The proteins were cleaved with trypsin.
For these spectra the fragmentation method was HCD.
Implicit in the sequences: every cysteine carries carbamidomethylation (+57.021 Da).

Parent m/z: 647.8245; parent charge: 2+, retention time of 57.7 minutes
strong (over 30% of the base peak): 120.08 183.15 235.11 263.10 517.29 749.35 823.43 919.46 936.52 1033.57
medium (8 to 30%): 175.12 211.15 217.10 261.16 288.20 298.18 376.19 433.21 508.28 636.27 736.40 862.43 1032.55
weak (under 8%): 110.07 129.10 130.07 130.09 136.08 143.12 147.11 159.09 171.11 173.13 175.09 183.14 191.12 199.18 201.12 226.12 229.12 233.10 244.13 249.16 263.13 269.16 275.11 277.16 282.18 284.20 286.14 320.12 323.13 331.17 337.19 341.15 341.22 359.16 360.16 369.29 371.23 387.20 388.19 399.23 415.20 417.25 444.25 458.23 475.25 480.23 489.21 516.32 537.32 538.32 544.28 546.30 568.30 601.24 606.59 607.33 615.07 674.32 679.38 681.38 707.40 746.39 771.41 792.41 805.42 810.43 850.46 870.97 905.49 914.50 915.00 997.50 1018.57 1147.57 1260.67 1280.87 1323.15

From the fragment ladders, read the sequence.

The precursor's neutral mass is 1293.634 Da, given m/z 647.8245 and charge 2+.

y ions, from the C-terminus, starting at water plus a proton (19.018):
y1 147.11: +128.09 = K
y 636.27: +489.16 = a gap, not read here
y 749.35: +113.08 = L/I
y 862.43: +113.08 = L/I
y 919.46: +57.03 = G
y 1032.55: +113.09 = L/I
y 1147.57: +115.02 = D
Remainder from the last y ion to MH+: 147.07 = F

b series read N-terminus first; origin at a proton (1.007):
b2 263.10: +262.09 = possibly D + F, or M + M
b3 376.19: +113.09 = L/I
b4 433.21: +57.02 = G
b5 546.30: +113.09 = L/I

These steps get as far as FDLGLL[489.16 Da]K, leaving the gaps open. Read L as L or I.

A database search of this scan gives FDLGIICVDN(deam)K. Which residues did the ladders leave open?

- C(cam)VDN(deam): calculated 489.153, observed 489.16
The whole peptide comes to 1293.627 Da, against 1293.634 measured.

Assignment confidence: 0.99
Fragment matches: 120.08 = immonium F, 235.11 = a2, 749.35 = y6, 263.10 = b2, 919.46 = y8, 636.27 = y5, 376.19 = b3, 1032.55 = y9, 433.21 = b4, 862.43 = y7, 286.14 = int DLG, 129.10 = y1-H2O, 284.20 = int LGI, 1147.57 = y10, 546.30 = b5, 399.23 = int DLGI, 415.20 = b4-H2O, 147.11 = y1, 387.20 = int IIC, 359.16 = y3-H2O, 244.13 = y2-H2O, 130.09 = y1-NH3, 458.23 = y4-H2O